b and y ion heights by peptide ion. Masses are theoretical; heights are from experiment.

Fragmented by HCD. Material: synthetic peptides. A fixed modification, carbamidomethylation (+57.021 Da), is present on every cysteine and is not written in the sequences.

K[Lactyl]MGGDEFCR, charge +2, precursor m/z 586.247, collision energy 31
175.12 -> I=100 y1
332.16 -> I=13 b2
389.19 -> I=18 b3
499.19 -> I=1 b8²⁺
783.31 -> I=11 y6
837.34 -> I=1 b7
840.33 -> I=13 y7

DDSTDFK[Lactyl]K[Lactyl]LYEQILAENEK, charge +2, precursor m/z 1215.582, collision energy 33
147.11 -> I=30 y1
231.06 -> I=21 b2
276.16 -> I=16 y2
318.09 -> I=10 b3
390.20 -> I=50 y3
519.24 -> I=45 y4
534.17 -> I=18 b5
590.28 -> I=100 y5
681.24 -> I=14 b6
703.36 -> I=78 y6
816.45 -> I=35 y7
881.35 -> I=10 b7
944.50 -> I=18 y8
1073.55 -> I=29 y9
1194.55 -> I=8 b9
1236.61 -> I=46 y10
1349.69 -> I=33 y11
1549.81 -> I=15 y12

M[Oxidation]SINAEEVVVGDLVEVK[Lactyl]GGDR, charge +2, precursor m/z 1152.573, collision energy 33
175.12 -> I=47 y1
235.07 -> I=32 b2
348.16 -> I=23 b3
404.19 -> I=24 y4
533.24 -> I=22 b5
604.30 -> I=20 y5
703.37 -> I=18 y6
832.42 -> I=18 y7
890.39 -> I=11 b8
1044.57 -> I=62 y9
1159.60 -> I=18 y10
1216.62 -> I=100 y11
1315.69 -> I=79 y12
1414.75 -> I=66 y13
1513.82 -> I=33 y14
1642.86 -> I=20 y15
1771.91 -> I=18 y16
1842.94 -> I=14 y17

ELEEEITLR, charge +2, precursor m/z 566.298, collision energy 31
175.12 -> I=62 y1
243.13 -> I=36 b2
288.20 -> I=48 y2
389.25 -> I=100 y3
501.22 -> I=3 b4
502.33 -> I=49 y4
631.38 -> I=73 y5
743.35 -> I=1 b6
760.42 -> I=75 y6
844.39 -> I=1 b7
889.46 -> I=86 y7
1002.55 -> I=3 y8